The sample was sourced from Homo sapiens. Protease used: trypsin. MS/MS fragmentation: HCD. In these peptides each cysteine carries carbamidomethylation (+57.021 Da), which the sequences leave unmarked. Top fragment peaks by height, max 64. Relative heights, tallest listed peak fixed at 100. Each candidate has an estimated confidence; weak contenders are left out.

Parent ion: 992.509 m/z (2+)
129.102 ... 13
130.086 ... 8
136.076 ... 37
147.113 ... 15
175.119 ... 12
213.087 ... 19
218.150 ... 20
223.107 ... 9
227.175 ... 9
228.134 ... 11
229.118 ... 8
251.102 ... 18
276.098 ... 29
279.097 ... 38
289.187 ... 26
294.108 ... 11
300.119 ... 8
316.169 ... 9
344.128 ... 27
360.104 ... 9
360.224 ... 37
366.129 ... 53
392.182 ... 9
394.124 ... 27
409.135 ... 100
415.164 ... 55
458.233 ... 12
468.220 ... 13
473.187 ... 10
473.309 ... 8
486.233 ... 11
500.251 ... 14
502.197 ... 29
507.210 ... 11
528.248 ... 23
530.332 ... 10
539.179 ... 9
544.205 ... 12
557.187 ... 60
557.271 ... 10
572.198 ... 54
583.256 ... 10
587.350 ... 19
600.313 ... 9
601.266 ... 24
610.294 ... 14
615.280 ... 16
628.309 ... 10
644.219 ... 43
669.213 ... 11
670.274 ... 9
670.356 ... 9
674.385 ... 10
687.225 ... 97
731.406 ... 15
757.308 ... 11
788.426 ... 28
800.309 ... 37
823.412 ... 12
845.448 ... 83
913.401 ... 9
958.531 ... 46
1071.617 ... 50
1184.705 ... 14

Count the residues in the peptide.
Peptide length = 20 residues.

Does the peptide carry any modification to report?
Yes. Mods: carbamylation on the N-terminus.

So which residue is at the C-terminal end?
Lysine, symbol K.

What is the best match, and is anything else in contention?
[Carbamyl]-SYDYDLIIIGGGSGGLAAAK (confidence 0.99)

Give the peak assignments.
y1-H2O 129.102
y1-NH3 130.086
imm(Y) 136.076
y1 147.113
y2 218.150
int LI 227.175
int IGG 228.134
int DL 229.118
int YD-CO 251.102
b2-H2O 276.098
int YD 279.097
y3 289.187
b2 294.108
y4 360.224
int YDL 392.182
int DYD 394.124
b3 409.135
y5 473.309
int DYDL 507.210
y6 530.332
a4 544.205
int YDYD 557.187
b4 572.198
y7 587.350
b5-H2O 669.213
y8 674.385
b5 687.225
y9 731.406
y10 788.426
b6 800.309
y11 845.448
b7 913.401
y12 958.531
y13 1071.617
y14 1184.705

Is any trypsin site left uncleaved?
None.

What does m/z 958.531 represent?
mz=958.531; ion=y12; description=the last 12 residues (IGGGSGGLAAAK), charge 1+

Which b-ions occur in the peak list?
b2, b3, b4, b5, b6 and b7.